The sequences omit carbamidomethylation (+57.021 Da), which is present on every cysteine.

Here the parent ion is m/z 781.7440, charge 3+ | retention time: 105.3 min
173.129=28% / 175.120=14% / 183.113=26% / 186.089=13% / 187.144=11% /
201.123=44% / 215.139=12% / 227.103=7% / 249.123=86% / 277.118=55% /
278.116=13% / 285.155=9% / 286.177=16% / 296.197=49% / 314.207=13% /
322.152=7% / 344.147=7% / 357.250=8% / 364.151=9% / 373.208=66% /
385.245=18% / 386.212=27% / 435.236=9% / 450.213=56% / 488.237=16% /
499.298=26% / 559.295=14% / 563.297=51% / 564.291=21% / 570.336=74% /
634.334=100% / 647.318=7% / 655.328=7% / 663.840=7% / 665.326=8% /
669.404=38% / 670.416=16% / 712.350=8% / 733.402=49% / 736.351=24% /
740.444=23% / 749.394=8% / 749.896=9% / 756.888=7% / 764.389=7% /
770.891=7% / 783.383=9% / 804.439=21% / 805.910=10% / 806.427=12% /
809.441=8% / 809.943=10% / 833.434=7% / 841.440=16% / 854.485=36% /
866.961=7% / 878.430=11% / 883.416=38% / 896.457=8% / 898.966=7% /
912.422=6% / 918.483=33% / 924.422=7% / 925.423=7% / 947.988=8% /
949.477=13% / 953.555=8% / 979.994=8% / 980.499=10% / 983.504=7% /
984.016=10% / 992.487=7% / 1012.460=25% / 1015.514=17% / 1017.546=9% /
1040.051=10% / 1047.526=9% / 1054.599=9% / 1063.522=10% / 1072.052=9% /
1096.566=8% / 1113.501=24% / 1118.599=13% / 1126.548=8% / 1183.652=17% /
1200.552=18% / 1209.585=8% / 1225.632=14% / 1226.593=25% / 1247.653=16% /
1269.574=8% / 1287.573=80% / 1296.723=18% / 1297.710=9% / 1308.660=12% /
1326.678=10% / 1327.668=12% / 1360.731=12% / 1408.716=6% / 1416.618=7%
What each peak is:
- 173.129: a2
- 175.120: y1
- 183.113: b2-H2O
- 201.123: b2
- 285.155: VNA internal
- 286.177: TLA internal
- 296.197: b3-H2O
- 314.207: b3
- 322.152: PSH internal
- 357.250: a4
- 385.245: b4
- 386.212: y4-CH4SO
- 435.236: PSHL internal
- 450.213: y4
- 499.298: y5-CH4SO
- 563.297: y5
- 570.336: y6-CH4SO
- 634.334: y6
- 655.328: b12-NH3++
- 663.840: b12++
- 665.326: PSHLET internal
- 669.404: y7-CH4SO
- 733.402: y7
- 740.444: y8-CH4SO
- 749.394: y14++
- 749.896: y14++ 13C
- 804.439: y8
- 805.910: b15++
- 809.441: y16-CH4SO++
- 809.943: y16-CH4SO++ 13C
- 841.440: y16++
- 854.485: y9-CH4SO
- 918.483: y9
- 947.988: y18-CH4SO++
- 953.555: y10-CH4SO
- 979.994: y18++
- 980.499: y18++ 13C
- 983.504: b9
- 1015.514: y19++
- 1017.546: y10
- 1040.051: y20-CH4SO++
- 1054.599: y11-CH4SO
- 1063.522: y20-NH3++
- 1072.052: y20++
- 1096.566: b10
- 1118.599: y11
- 1225.632: b11
- 1247.653: y12
- 1296.723: y13-CH4SO
- 1308.660: b12-H2O
- 1326.678: b12
- 1360.731: y13
- 1408.716: b13-NH3
Match: VTLAYNPSHLETVNAVALGM(+15.99)AR [near certain]
Modifications: oxidation on M20
Precursor mass error: +2.1 ppm
Intensity explained: 57%
Source protein: oxoglutarate dehydrogenase (succinyl-transferring) (B9G79_05650, A0A1Z3N6K0)
Observed mass: 2342.210 Da
Order taken from the database: V1-T2, Y5-N6, P7-S8, G19-A21
Probably co-isolated: FESSTEFTFDPEK/2 at m/z 782.35, with b2 277.118, b3 364.151, y3 373.208, y4 488.237, y6 736.351, y7 883.416, y8 1012.460, y11 1287.573, y12 1416.618

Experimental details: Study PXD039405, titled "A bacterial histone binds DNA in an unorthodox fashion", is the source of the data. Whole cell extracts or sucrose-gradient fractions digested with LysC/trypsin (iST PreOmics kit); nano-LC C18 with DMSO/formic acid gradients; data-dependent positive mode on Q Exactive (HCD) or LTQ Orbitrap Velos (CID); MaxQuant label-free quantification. The sample was digested using trypsin. Fragmented using HCD.